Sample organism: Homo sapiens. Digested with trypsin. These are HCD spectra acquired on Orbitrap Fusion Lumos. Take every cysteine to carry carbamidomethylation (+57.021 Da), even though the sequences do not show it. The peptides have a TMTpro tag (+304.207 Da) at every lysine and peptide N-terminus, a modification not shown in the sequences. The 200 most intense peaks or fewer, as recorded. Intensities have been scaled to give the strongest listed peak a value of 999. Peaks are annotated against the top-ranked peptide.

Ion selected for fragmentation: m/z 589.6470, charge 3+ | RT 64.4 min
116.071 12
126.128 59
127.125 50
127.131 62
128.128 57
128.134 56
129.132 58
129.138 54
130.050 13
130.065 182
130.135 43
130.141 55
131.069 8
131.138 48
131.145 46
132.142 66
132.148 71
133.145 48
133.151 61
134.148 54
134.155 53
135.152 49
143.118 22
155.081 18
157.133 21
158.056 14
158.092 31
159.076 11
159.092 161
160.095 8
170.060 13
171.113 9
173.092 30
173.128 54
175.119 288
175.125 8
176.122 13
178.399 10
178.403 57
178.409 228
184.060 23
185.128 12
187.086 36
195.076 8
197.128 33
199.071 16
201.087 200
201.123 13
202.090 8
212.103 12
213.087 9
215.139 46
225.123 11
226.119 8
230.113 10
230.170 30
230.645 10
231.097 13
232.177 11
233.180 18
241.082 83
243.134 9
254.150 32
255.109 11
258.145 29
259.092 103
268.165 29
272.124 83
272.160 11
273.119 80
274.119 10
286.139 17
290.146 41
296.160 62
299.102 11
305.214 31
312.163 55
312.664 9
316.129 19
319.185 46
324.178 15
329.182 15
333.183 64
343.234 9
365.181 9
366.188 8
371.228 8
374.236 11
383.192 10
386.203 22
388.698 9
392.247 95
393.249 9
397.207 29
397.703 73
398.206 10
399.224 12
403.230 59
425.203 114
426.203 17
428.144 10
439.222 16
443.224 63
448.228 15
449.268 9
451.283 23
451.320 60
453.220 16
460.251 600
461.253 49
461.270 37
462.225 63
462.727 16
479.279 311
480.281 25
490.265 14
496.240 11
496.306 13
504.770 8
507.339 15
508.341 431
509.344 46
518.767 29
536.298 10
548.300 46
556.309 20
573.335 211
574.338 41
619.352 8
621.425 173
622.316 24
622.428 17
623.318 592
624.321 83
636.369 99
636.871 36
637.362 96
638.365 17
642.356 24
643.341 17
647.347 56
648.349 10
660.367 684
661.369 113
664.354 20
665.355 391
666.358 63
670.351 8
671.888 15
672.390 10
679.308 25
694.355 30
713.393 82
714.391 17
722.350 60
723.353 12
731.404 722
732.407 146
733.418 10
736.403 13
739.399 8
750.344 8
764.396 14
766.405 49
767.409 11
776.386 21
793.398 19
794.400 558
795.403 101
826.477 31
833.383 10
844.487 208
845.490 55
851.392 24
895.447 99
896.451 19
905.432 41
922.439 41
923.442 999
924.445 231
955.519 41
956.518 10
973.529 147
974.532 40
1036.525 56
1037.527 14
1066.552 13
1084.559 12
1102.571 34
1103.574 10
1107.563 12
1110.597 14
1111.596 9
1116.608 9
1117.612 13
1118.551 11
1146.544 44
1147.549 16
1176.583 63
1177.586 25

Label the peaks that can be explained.
175.119: y1 +R
290.146: y2 +D
403.230: y3 +L
460.251: y4 +G
573.335: y5 +L
660.367: y6 +S
731.404: y7 +A
844.487: y8 +L
973.529: y9 +E
1102.571: y10 +E
392.247: b1 +S
479.279: b2 +S
665.355: b3 +W
794.400: b4 +E
923.442: b5 +E
1036.525: b6 +L
1107.563: b7 +A
158.092: y1-NH3
273.119: y2-NH3
386.203: y3-NH3
443.224: y4-NH3
556.309: y5-NH3
642.356: y6-H2O
643.341: y6-NH3
713.393: y7-H2O
826.477: y8-H2O
955.519: y9-H2O
1084.559: y10-H2O
461.270: b2-H2O
647.347: b3-H2O
776.386: b4-H2O
905.432: b5-H2O
1176.583: b8-H2O
451.283: a2
637.362: a3
766.405: a4
895.447: a5
143.118: internal-LG-CO
157.133: internal-LA-CO
159.076: internal-AS
171.113: internal-LG
173.128: internal-SL-CO
185.128: internal-LA
201.123: internal-SL
215.139: internal-EL-CO
225.123: internal-EL-H2O
231.097: internal-EE-CO
241.082: internal-EE-H2O
243.134: internal-EL
254.150: internal-LAS-H2O
258.145: internal-SLG
259.092: internal-EE
272.160: internal-LAS
274.119: internal-SW
286.139: internal-GLD
316.129: internal-WE
329.182: internal-ASLG
371.228: internal-SLGL
399.224: internal-LGLD
159.092: imm W
305.214: whole tag
126.128: reporter ion
127.125: reporter ion
127.131: reporter ion
128.128: reporter ion
128.134: reporter ion
129.132: reporter ion
129.138: reporter ion
130.135: reporter ion
130.141: reporter ion
131.138: reporter ion
131.145: reporter ion
132.142: reporter ion
132.148: reporter ion
133.145: reporter ion
133.151: reporter ion
134.148: reporter ion
134.155: reporter ion
135.152: reporter ion
160.095: imm W M+1
176.122: y1 M+1
393.249: b1 M+1
461.253: y4 M+1
480.281: b2 M+1
574.338: y5 M+1
638.365: a3 M+1
648.349: b3-H2O M+1
661.369: y6 M+1
666.358: b3 M+1
714.391: y7-H2O M+1
732.407: y7 M+1
767.409: a4 M+1
795.403: b4 M+1
845.490: y8 M+1
896.451: a5 M+1
924.445: b5 M+1
956.518: y9-H2O M+1
974.532: y9 M+1
1037.527: b6 M+1
1103.574: y10 M+1
1177.586: b8-H2O M+1

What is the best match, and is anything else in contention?
SSWEELASLGLDR
Est. probability: 99%

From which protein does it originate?
Splicing factor 3A subunit 3 (SF3A3, Q12874), residues 250 to 262.

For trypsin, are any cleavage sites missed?
The peptide contains none.

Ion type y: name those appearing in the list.
y1, y2, y3, y4, y5, y6, y7, y8, y9 and y10.

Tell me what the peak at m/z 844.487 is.
The ion y8 accounts for m/z 844.487: the last 8 residues (LASLGLDR), charge 1+.